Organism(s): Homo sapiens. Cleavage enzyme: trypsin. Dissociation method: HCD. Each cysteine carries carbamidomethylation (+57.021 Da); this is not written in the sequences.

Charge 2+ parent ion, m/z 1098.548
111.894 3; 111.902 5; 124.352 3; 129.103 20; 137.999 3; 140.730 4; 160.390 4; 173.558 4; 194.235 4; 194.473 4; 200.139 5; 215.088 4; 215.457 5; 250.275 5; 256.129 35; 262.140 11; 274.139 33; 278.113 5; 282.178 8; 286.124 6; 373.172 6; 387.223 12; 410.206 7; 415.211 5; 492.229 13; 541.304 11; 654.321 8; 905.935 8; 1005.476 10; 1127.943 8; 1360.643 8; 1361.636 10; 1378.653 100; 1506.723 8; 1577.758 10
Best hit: SSVIMTAKPFESGLQQTEDK
ID confidence: 90%
Alternative assignments: -
Mods: none
Matched intensity: 71%
Bonds covered: 8 of 19
Taxon: Homo sapiens
Interpreted peaks:
111.894 3 (?); 111.902 5 (?); 124.352 3 (?); 129.103 20 (y(1)-H2O); 137.999 3 (?); 140.730 4 (?); 160.390 4 (?); 173.558 4 (?); 194.235 4 (?); 194.473 4 (?); 200.139 5 (AK internal); 215.088 4 (?); 215.457 5 (?); 250.275 5 (?); 256.129 35 (b(3)-H2O); 262.140 11 (y(2)); 274.139 33 (b(3)); 278.113 5 (?); 282.178 8 (?); 286.124 6 (?); 373.172 6 (y(3)-H2O); 387.223 12 (b(4)); 410.206 7 (?); 415.211 5 (?); 492.229 13 (y(4)); 541.304 11 (?); 654.321 8 (?); 905.935 8 (?); 1005.476 10 (y(9)); 1127.943 8 (?); 1360.643 8 (y(12)-H2O); 1361.636 10 (y(12)-NH3); 1378.653 100 (y(12)); 1506.723 8 (y(13)); 1577.758 10 (y(14))